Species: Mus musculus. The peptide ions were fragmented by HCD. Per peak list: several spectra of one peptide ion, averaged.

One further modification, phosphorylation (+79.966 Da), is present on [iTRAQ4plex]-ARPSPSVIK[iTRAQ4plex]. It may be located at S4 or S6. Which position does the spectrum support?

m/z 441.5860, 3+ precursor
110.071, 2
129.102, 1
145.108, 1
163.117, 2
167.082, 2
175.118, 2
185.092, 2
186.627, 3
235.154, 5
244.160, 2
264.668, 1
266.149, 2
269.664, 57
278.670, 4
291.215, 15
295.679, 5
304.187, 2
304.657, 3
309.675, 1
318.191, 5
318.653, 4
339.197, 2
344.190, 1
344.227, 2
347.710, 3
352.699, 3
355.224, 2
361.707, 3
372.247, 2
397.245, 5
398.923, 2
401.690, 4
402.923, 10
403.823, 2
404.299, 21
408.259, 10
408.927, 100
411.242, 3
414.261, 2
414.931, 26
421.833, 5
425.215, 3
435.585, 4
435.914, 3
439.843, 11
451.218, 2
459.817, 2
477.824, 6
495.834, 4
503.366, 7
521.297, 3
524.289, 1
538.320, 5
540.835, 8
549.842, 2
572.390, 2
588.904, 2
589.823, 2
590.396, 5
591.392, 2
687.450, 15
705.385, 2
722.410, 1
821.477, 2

With the modification on S4 there is a fit to b4++ at 318.653, y4 at 590.396 and y5 at 687.450; with it on S6 there is not. Position of the modification: S4. Written out: [iTRAQ4plex]-ARPS[Phospho]PSVIK[iTRAQ4plex].

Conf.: very strong
Peak annotations: 145.11 = cleaved tag; 167.08 = int. PS-H2O; 185.09 = int. PS; 186.63 = b2++; 235.15 = b3++; 269.66 = b4-H3PO4++; 291.22 = y1; 318.19 = b5-H3PO4++; 318.65 = b4++; 344.23 = y5++; 355.22 = b2-NH3; 361.71 = b6-H3PO4++; 372.25 = b2; 397.25 = int. PSVI; 401.69 = b6-H2O++; 404.30 = y2; 408.93 = precursor-H3PO4+++; 411.24 = b7-H3PO4++; 435.59 = precursor-H2O+++; 435.91 = precursor-NH3+++; 451.22 = b7-H2O++; 503.37 = y3; 538.32 = b4-H3PO4; 572.39 = y4-H2O; 590.40 = y4; 591.39 = y4 M+1; 687.45 = y5; 722.41 = b6-H3PO4; 821.48 = b7-H3PO4